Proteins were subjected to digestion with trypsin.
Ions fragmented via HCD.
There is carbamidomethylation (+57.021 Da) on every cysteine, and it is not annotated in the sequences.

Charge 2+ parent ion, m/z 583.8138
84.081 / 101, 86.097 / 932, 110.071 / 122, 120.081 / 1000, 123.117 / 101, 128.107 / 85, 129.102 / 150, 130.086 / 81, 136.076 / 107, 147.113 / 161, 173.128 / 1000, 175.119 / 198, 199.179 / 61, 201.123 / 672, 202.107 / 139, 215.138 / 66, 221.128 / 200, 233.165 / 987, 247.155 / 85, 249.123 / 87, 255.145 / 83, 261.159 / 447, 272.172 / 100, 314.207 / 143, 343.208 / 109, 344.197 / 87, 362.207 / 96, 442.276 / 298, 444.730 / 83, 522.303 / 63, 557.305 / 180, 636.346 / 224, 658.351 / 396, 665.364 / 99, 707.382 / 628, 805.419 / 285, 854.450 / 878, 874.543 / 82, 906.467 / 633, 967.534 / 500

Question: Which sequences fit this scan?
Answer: FLTFTDVAPR
Confidence: confident

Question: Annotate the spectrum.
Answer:
120.081: immonium F
233.165: a2
86.097: immonium L/I
906.467: y8
261.159: b2
658.351: y6
442.276: y4
805.419: y7
221.128: int. TF-CO
175.119: y1
557.305: y5
343.208: y3
272.172: y2
362.207: b3
249.123: int. TF
344.197: b3-H2O
444.730: y8-H2O 2+
255.145: y2-NH3
215.138: int. LT
Further peaks fit a co-eluting peptide: SIIFANYIAR, charge 2, m/z 584.33; its peaks: b2 201.123, b3 314.207, y4 522.303, y5 636.346, y6 707.382, y7 854.450, y8 967.534